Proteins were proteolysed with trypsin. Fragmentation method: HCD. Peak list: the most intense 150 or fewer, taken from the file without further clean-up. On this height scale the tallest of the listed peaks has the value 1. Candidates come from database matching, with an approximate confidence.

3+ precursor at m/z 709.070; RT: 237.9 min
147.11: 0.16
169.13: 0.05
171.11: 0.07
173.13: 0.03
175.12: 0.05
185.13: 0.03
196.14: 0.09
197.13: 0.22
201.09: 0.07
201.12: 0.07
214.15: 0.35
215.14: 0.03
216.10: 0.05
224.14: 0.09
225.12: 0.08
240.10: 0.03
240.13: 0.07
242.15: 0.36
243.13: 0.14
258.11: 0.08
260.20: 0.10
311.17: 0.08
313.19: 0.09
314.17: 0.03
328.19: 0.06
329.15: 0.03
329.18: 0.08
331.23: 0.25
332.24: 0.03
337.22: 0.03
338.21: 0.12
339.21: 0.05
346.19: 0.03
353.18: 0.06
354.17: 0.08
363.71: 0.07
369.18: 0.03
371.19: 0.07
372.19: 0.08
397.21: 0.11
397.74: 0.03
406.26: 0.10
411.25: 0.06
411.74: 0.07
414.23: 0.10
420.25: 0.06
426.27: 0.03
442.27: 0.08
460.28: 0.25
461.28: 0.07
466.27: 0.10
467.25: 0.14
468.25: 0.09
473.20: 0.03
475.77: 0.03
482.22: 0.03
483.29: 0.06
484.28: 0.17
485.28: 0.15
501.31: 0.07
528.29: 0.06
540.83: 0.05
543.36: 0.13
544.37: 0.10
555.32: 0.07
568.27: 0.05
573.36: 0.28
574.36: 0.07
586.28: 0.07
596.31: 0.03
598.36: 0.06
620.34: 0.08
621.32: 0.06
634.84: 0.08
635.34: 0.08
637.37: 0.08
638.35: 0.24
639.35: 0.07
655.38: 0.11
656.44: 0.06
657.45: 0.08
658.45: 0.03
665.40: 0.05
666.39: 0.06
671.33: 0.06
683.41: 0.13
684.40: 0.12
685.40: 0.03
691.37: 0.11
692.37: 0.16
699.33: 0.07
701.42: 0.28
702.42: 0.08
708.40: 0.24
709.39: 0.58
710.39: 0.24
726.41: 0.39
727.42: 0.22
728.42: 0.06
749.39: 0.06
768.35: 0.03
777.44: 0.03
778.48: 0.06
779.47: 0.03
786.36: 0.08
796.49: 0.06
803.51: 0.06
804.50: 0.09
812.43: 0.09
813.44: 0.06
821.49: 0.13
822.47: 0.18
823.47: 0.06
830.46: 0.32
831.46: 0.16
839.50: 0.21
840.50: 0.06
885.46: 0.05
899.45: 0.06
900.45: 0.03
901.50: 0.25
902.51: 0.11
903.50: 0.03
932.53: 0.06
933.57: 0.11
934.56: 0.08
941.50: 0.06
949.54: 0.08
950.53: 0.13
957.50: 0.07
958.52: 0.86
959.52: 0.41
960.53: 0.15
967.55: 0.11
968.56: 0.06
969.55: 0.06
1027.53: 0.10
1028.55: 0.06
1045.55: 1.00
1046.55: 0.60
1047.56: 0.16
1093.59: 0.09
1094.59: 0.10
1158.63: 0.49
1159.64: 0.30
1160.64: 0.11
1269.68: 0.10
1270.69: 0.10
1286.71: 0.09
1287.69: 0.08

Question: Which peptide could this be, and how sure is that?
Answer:
  QILEK[+43.0058]AIQLSGAEQLEALK, 0.99

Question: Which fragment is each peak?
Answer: y1 147.11 | int(LS-CO) 173.13 | int(AI) 185.13 | int(AE) 201.09 | int(LS) 201.12 | a2 214.15 | int(LE-CO) 215.14 | int(SGA) 216.10 | b2-H2O 224.14 | b2-NH3 225.12 | int(EQ-H2O) 240.10 | b2 242.15 | int(LE) 243.13 | int(EQ) 258.11 | y2 260.20 | int(QLS-H2O) 311.17 | int(AIQ) 313.19 | int(LEA) 314.17 | b5(2+) 328.19 | int(AEQ) 329.15 | int(QLS) 329.18 | y3 331.23 | y3 iso1 332.24 | b3-H2O 337.22 | b3-NH3 338.21 | int(EQL-H2O) 353.18 | b6(2+) 363.71 | int(EQL) 371.19 | int(EK[+43.0058]A) 372.19 | b7-H2O(2+) 411.25 | b7-NH3(2+) 411.74 | int(LEK[+43.0058]) 414.23 | b7(2+) 420.25 | int(AIQL) 426.27 | y4-H2O 442.27 | y4 460.28 | y4 iso1 461.28 | b4-H2O 466.27 | b4-NH3 467.25 | b8-NH3(2+) 475.77 | b4 484.28 | b9(2+) 540.83 | y5 573.36 | y5 iso1 574.36 | y12-H2O(2+) 634.84 | y12-H2O(2+) iso1 635.34 | b5-H2O 637.37 | b5-NH3 638.35 | b5-NH3 iso1 639.35 | b5 655.38 | y6-H2O 683.41 | y6 701.42 | y6 iso1 702.42 | b6 726.41 | b6 iso1 727.42 | b6 iso2 728.42 | b7-H2O 821.49 | b7-NH3 822.47 | b7-NH3 iso1 823.47 | y7 830.46 | y7 iso1 831.46 | b7 839.50 | b7 iso1 840.50 | y8 901.50 | y8 iso1 902.51 | y9-NH3 941.50 | b8-H2O 949.54 | b8-NH3 950.53 | y9 958.52 | y9 iso1 959.52 | y9 iso2 960.53 | b8 967.55 | b8 iso1 968.56 | b8 iso2 969.55 | y10-H2O 1027.53 | y10 1045.55 | y10 iso1 1046.55 | y10 iso2 1047.56 | y11 1158.63 | y11 iso1 1159.64 | y11 iso2 1160.64 | y12-NH3 1269.68 | y12-NH3 iso1 1270.69

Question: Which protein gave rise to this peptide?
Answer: COP9 signalosome complex subunit 4 (COPS4, Q9BT78), residues 28 to 46.